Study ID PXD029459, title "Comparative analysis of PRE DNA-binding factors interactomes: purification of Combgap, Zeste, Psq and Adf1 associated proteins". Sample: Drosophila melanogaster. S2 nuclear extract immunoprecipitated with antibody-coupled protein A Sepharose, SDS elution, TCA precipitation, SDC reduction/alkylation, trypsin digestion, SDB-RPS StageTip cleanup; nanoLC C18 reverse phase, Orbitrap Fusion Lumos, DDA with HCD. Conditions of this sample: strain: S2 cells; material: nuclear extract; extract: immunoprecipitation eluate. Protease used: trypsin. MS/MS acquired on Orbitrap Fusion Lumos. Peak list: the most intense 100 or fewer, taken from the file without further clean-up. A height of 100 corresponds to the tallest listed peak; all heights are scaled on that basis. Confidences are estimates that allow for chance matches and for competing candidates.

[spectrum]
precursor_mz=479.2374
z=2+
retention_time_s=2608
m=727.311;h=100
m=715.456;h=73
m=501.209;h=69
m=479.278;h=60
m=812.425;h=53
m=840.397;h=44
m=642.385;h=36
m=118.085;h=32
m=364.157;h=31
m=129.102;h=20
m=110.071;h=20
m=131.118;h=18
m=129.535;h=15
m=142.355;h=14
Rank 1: TDFHPELV, probability 0.95
PTMs: none
Error: -0.1 ppm
Matched intensity: 50%
Bonds covered: 4 of 7
Protein: Filamin-A (cher, Q9VEN1)
Peptide ends: one end was not made by the enzyme
Stretches of unproven order: T1-F3, P5-E6
Peak annotations:
| m/z | ion |
|---|---|
| 110.071 | imm. H |
| 118.085 | y1 |
| 364.157 | b3 |
| 501.209 | b4 |
| 727.311 | b6 |
| 840.397 | b7 |